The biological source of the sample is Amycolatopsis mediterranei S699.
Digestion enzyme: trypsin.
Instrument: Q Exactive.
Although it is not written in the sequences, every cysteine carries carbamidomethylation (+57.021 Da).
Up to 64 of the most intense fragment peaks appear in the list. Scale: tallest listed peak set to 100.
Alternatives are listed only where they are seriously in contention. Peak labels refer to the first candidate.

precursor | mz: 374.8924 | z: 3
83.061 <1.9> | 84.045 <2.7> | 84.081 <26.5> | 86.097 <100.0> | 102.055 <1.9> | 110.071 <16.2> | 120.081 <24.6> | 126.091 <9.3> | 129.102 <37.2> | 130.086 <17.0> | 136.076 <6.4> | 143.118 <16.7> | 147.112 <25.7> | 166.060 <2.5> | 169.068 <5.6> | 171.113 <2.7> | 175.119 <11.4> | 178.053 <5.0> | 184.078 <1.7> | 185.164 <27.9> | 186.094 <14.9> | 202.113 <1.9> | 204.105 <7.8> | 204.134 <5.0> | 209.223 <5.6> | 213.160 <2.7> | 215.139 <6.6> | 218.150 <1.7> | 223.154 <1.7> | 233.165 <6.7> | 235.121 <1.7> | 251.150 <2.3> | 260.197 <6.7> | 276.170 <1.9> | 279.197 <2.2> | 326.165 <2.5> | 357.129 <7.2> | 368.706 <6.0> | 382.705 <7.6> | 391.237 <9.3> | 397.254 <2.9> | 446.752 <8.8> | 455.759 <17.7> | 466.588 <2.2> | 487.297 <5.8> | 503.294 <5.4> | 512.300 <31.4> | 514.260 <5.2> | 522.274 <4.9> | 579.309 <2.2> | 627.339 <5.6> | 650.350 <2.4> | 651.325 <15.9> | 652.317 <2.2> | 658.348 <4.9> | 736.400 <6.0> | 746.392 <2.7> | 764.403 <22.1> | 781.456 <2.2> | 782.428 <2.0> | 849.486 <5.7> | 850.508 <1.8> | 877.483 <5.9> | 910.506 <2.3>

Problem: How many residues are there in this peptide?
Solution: 9 residues in total.

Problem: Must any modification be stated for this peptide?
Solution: None to report.

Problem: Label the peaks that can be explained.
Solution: 147.112 y1 +K | 260.197 y2 +I | 397.254 y3 +H | 391.237 y6^2 +LRD | 910.506 y7 +E | 455.759 y7^2 | 512.300 y8^2 +I | 213.160 b2 +VI | 129.102 y1-H2O | 130.086 y1-NH3 | 446.752 y7-H2O^2 | 503.294 y8-H2O^2 | 185.164 a2 | 223.154 int. HI-CO | 251.150 int. HI | 514.260 int. ELRD | 522.274 int. LRDH | 84.045 immonium E-H2O | 84.081 immonium K-NH3 | 86.097 immonium L/I | 102.055 immonium E | 110.071 immonium H

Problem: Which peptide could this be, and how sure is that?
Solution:
#1 VIELRDHIK, confident

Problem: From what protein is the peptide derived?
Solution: Large ribosomal subunit protein bL9 (rplI, A0A9R0P9W5), residues 117 to 125.

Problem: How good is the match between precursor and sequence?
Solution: Calculated m/z: 374.8925; error: -0.3 ppm.

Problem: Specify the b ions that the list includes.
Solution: b2.

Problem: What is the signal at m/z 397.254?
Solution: At m/z 397.254 the ion is y3, which denotes the last 3 residues (HIK), charge 1+.